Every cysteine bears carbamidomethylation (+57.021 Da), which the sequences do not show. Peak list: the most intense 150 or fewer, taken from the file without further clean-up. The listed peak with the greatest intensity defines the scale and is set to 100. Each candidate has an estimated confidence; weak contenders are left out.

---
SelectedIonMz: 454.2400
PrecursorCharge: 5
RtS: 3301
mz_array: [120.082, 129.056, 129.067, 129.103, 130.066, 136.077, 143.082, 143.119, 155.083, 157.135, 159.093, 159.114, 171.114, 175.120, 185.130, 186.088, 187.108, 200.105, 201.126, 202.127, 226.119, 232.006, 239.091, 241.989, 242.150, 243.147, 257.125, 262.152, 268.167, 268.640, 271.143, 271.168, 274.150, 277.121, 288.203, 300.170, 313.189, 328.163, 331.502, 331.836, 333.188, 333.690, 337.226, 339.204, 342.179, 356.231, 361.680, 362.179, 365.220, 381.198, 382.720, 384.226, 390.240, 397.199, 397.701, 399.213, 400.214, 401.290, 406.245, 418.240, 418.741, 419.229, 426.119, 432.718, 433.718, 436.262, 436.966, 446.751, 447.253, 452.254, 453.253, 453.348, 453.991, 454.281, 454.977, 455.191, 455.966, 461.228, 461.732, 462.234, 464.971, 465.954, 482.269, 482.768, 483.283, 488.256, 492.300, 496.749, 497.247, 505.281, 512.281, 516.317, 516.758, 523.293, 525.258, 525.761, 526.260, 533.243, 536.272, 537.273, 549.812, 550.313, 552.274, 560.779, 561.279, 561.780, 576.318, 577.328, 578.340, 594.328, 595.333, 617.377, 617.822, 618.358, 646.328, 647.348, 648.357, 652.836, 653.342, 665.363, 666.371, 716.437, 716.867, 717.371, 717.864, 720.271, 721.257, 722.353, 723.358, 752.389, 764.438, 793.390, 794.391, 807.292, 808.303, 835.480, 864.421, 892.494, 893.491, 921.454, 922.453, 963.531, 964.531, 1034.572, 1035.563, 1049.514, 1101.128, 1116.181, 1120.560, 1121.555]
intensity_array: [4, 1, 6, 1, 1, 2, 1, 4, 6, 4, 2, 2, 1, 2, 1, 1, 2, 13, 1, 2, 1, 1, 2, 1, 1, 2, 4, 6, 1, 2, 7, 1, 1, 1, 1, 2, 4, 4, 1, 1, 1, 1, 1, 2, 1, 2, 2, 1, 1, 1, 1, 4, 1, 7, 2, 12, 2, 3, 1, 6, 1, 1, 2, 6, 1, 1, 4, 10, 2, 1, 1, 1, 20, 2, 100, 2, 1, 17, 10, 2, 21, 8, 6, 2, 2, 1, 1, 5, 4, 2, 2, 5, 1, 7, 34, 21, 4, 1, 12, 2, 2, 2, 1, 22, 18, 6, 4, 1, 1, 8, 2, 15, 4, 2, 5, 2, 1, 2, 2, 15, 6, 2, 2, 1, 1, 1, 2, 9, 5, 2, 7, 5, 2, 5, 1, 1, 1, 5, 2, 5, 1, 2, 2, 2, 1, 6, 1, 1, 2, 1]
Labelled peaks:
| m/z | ion |
|---|---|
| 175.120 | y1 |
| 262.152 | y2 |
| 399.213 | y3 |
| 536.272 | y4 |
| 268.640 | y4^2 |
| 722.353 | y5 |
| 361.680 | y5^2 |
| 793.390 | y6 |
| 397.199 | y6^2 |
| 864.421 | y7 |
| 432.718 | y7^2 |
| 921.454 | y8 |
| 461.228 | y8^2 |
| 496.749 | y9^2 |
| 331.502 | y9^3 |
| 1049.514 | y10 |
| 525.258 | y10^2 |
| 1120.560 | y11 |
| 560.779 | y11^2 |
| 652.836 | y13^2 |
| 716.867 | y15^2 |
| 752.389 | y16^2 |
| 452.254 | b5 |
| 523.293 | b6 |
| 594.328 | b7 |
| 665.363 | b8 |
| 764.438 | b9 |
| 835.480 | b10 |
| 892.494 | b11 |
| 963.531 | b12 |
| 1034.572 | b13 |
| 381.198 | y3-H2O |
| 505.281 | b6-H2O |
| 576.318 | b7-H2O |
| 647.348 | b8-H2O |
| 129.067 | internal AG |
| 143.082 | internal AA |
| 143.119 | internal AV-CO |
| 155.083 | internal PG |
| 157.135 | internal LA-CO |
| 171.114 | internal AV |
| 185.130 | internal LA |
| 186.088 | internal GAG |
| 200.105 | internal AGA |
| 242.150 | internal AAV |
| 257.125 | internal AGAG |
| 268.167 | internal GPL |
| 271.143 | internal AGAA |
| 313.189 | internal AAAV |
| 339.204 | internal GPLA |
| 365.220 | internal PGPL |
| 436.262 | internal PGPLA |
| 159.093 | immonium W |
| 331.836 | y9^3 M+1 |
| 362.179 | y5^2 M+1 |
| 397.701 | y6^2 M+1 |
| 400.214 | y3 M+1 |
| 461.732 | y8^2 M+1 |
| 462.234 | y8^2 M+2 |
| 497.247 | y9^2 M+1 |
| 525.761 | y10^2 M+1 |
| 526.260 | y10^2 M+2 |
| 537.273 | y4 M+1 |
| 561.279 | y11^2 M+1 |
| 561.780 | y11^2 M+2 |
| 595.333 | b7 M+1 |
| 648.357 | b8-H2O M+1 |
| 653.342 | y13^2 M+1 |
| 666.371 | b8 M+1 |
| 717.371 | y15^2 M+1 |
| 723.358 | y5 M+1 |
| 794.391 | y6 M+1 |
| 893.491 | b11 M+1 |
| 922.453 | y8 M+1 |
| 964.531 | b12 M+1 |
| 1121.555 | y11 M+1 |
Peptide call: SPGPLAAAVAGAALAGAGAAWHHSR
Chance of being right: 90%
Runners-up: none close
Modifications: none
Formula: C100H155N33O28
Explained intensity: 55%
Neutral mass: 2266.164 Da

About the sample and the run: This sample is of Homo sapiens origin. Protein cleavage by trypsin. Fragmentation was carried out by HCD.